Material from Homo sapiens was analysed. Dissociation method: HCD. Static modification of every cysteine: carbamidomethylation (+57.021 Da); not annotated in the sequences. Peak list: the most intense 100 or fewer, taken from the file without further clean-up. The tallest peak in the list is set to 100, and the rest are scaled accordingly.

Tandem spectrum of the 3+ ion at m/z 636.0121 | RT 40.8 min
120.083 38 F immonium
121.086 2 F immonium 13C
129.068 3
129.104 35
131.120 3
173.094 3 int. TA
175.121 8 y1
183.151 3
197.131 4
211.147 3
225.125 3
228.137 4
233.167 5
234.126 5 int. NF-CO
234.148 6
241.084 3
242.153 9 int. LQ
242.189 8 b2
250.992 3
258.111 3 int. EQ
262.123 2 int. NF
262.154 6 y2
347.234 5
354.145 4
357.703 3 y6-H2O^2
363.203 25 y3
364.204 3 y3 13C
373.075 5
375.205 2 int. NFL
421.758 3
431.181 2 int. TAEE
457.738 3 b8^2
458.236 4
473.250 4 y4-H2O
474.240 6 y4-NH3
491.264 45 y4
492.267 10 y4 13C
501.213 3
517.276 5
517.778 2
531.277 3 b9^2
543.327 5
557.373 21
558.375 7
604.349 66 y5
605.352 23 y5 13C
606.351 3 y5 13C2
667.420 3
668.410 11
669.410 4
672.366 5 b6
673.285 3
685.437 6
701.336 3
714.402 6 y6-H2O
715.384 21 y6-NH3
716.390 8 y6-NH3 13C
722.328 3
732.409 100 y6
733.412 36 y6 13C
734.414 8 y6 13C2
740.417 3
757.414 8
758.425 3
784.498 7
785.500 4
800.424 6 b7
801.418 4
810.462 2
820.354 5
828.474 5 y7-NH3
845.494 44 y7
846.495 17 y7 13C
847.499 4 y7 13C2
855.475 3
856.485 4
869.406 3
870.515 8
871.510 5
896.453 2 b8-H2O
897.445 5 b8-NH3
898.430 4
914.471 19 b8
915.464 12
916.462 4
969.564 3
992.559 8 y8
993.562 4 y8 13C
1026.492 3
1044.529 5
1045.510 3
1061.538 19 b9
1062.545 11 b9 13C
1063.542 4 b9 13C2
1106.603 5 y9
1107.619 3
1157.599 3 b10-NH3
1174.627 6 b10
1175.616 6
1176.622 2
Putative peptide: IKTAEEQNFLQLQTSR (prob. 0.98)
PTMs: none
Error: +9.9 ppm
Matched intensity: 69%
Bonds covered: 11 of 15
From protein: C-type lectin domain family 4 member M (CLEC4M, Q9H2X3)
Residues: 306-321
Precursor neutral mass: 1905.014 Da
Residues whose order the peaks leave open: I1-K2, T3-E6